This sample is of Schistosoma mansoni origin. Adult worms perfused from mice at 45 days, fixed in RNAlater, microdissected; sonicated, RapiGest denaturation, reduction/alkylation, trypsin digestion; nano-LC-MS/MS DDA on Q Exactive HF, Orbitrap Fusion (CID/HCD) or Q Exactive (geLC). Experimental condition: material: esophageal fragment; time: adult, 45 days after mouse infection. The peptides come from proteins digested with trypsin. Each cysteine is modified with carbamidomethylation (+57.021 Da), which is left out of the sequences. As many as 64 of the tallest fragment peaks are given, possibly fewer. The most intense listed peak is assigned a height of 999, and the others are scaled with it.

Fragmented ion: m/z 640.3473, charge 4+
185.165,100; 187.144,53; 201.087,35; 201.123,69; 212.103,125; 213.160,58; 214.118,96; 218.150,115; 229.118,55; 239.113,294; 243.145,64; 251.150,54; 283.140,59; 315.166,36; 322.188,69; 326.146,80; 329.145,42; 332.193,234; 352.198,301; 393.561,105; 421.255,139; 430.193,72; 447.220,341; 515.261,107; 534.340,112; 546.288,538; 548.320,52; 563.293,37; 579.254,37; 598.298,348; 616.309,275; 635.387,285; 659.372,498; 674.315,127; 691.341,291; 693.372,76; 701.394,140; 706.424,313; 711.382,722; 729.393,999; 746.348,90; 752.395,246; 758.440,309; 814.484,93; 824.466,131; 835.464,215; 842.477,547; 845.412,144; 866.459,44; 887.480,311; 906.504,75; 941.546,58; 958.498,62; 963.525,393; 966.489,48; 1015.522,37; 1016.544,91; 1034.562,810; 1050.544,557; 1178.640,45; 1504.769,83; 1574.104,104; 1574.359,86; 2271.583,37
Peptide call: THLYTLIVNPNNKYEVLVDNAK (0.99)
Modified residues: none; Formula: C116H184N30O35; Calculated monoisotopic mass: 2557.3540 Da; Precursor mass error: +2.4 ppm; Observed mass: 2557.360 Da
Annotation:
b6 729.393
b6-H2O 711.382
y9 1050.544
b7 842.477
y5 546.288
y6 659.372
y17-NH3 2+ 963.525
b5-H2O 598.298
y4 447.220
y8 887.480
y7 758.440
b3 352.198
b2 239.113
b5 616.309
y13 2+ 752.395
y3 332.193
a6 701.394
b7-H2O 824.466
internal NP 212.103
y2 218.150
b4 515.261
internal IV-CO 185.165
internal VN 214.118
a7 814.484
internal PNNKYE 746.348
internal NPN 326.146
y4-NH3 430.193
y2-NH3 201.123
internal NK 243.145
internal IV 213.160
b8 941.546
internal EV 229.118
internal HL 251.150
y10 1178.640
internal VDN 329.145
y3-NH3 315.166
Probable second peptide in the scan: GKDIYNPVAGAEATIVFR [z=3] - y2 322.188, y3 421.255, y4 534.340, y5 635.387, b6 691.341, y6 706.424, y7 835.464, y8 906.504, b9 958.498, b10 1015.522, y10 1034.562